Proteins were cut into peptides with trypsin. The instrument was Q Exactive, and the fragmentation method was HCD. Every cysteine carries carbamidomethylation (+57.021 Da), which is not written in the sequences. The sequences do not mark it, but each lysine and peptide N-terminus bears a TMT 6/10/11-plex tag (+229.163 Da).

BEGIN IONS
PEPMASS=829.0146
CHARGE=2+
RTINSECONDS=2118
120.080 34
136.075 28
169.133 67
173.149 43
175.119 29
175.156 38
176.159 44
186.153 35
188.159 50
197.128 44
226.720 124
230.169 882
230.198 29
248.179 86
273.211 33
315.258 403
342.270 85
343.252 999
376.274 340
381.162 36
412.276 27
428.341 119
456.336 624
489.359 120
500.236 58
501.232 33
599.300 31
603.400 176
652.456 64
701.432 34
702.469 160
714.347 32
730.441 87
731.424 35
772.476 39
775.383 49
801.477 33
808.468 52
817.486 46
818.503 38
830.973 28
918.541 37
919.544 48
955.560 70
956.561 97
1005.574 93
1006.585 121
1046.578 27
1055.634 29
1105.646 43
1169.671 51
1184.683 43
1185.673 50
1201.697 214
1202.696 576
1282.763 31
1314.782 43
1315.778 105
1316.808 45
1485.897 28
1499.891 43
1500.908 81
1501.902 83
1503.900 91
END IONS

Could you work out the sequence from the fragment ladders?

Precursor m/z 829.0146 at 2+ works out to 1656.015 Da neutral mass.

Reading from the C-terminal end, the y series starts at water plus a proton (19.018):
y1 376.274: +357.256 = K(+229.16)
y2 489.359: +113.085 = L/I
y3 603.400: +114.041 = N
y4 702.469: +99.069 = V
y5 817.486: +115.017 = D
y6 918.541: +101.055 = T
y7 1005.574: +87.033 = S
y9 1201.697: +196.123 = a gap, perhaps P + V
y10 1314.782: +113.085 = L/I
The last y ion falls 342.24 short of MH+, which corresponds to L/I with the terminal +229.16

We read the b series from the N-terminus, starting from a proton (1.007):
b1 343.252: +342.245 = L/I with the terminal +229.16
b2 456.336: +113.084 = L/I
b4 652.456: +196.120 = a gap, perhaps P + V
b(n) 955.560: +303.104 = a gap that this step does not resolve

Reading, N- to C-terminus: LL[196.120]STDVNLK (unresolved stretches are given as masses). Each L may be isoleucine.

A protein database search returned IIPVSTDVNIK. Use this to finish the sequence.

Gap 196.120 -> PV (196.121)
Calculated mass 1656.023 Da; observed 1656.015 Da.

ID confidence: 99%
Annotated peaks: 169.133 = internal PV-CO, 197.128 = internal PV, 230.169 = tag ion, 315.258 = a1, 343.252 = b1, 376.274 = y1, 428.341 = a2, 456.336 = b2, 489.359 = y2, 500.236 = internal PVSTD, 501.232 = internal PVSTD 13C, 599.300 = internal PVSTDV, 603.400 = y3, 652.456 = b4, 702.469 = y4, 817.486 = y5, 818.503 = y5 13C, 918.541 = y6, 955.560 = b7, 1005.574 = y7, 1201.697 = y9, 1314.782 = y10